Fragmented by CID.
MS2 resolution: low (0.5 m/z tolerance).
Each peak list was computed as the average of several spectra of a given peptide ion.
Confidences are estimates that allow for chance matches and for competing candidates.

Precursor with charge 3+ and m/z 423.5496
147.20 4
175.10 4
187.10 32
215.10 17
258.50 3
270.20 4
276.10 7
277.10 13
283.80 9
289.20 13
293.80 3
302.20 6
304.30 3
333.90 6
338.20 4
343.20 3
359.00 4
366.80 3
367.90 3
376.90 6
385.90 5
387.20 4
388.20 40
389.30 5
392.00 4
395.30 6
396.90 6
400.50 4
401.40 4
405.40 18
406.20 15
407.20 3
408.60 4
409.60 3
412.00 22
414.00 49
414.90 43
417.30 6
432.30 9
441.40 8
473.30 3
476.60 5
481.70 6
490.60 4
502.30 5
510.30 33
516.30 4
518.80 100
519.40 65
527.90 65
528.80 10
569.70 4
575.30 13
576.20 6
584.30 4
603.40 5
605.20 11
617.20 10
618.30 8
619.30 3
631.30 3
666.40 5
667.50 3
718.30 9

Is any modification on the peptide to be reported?
No modifications to list.

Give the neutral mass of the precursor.
Neutral mass = 3 × (m/z − 1.00728) = 1267.627 Da.

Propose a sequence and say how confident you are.
TIQHADSQVNR
Reliability: secure, 99%
Other candidates: nothing close

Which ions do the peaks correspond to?
175.10 is y1; 187.10 is a2; 215.10 is b2; 289.20 is y2; 343.20 is b3; 388.20 is y3; 389.30 is y3 iso1; 432.30 is b8-H2O^2; 516.30 is y4; 527.90 is y9^2; 575.30 is y10-H2O^2; 603.40 is y5; 666.40 is b6; 718.30 is y6

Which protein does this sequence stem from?
Target of rapamycin complex subunit wat1 (pop3, O74184), residues 35 to 45.

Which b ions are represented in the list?
b2, b3 and b6.

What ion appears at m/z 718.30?
You are looking at y6 at m/z 718.30, which corresponds to the last 6 residues (DSQVNR), charge 1+.

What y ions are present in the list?
y1, y2, y3, y4, y5, y6 and y9.